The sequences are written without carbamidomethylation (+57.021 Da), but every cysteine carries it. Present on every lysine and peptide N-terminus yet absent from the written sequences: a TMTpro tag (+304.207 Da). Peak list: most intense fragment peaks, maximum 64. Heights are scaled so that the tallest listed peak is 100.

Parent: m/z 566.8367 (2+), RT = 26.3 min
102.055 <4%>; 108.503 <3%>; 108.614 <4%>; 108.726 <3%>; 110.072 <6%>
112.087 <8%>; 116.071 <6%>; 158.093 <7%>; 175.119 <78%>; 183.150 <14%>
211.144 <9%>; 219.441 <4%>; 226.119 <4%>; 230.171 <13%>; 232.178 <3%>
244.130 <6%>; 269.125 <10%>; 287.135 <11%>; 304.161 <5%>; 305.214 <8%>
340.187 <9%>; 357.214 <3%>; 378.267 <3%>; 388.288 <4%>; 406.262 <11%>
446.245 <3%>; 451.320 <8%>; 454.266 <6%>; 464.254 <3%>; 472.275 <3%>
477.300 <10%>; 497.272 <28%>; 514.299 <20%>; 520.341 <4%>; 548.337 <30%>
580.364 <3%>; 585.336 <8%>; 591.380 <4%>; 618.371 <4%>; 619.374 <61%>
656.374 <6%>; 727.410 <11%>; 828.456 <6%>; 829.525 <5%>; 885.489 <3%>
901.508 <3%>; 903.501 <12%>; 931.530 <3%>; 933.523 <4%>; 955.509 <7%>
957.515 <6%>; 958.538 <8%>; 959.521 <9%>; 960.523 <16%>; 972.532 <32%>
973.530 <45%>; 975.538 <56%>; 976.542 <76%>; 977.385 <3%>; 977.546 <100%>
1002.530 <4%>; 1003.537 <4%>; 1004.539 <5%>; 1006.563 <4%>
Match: TAAAPIER, 99%
Modified residues: only the fixed ones | Calculated monoisotopic mass: 1131.6573 Da | Bonds covered: 6 of 7 | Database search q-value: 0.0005 | Precursor neutral mass: 1131.659 Da | Residues the ladder does not order: P5-I6
Ion assignments: 102.055 (immonium E) | 112.087 (immonium R-NH3) | 158.093 (y1-NH3) | 175.119 (y1) | 287.135 (y2-NH3) | 304.161 (y2) | 305.214 (intact tag) | 340.187 (int PIE) | 378.267 (a1) | 406.262 (b1) | 477.300 (b2) | 497.272 (y4-NH3) | 514.299 (y4) | 520.341 (a3) | 548.337 (b3) | 585.336 (y5) | 591.380 (a4) | 619.374 (b4) | 656.374 (y6) | 727.410 (y7)

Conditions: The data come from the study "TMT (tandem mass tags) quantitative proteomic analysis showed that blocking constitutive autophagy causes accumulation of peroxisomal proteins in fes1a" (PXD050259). The sample was prepared from Arabidopsis thaliana. Recorded for this sample: material: seedlings; medium: MS solid medium. The protein sample was treated with trypsin for digestion. Measured on Q Exactive HF (HCD).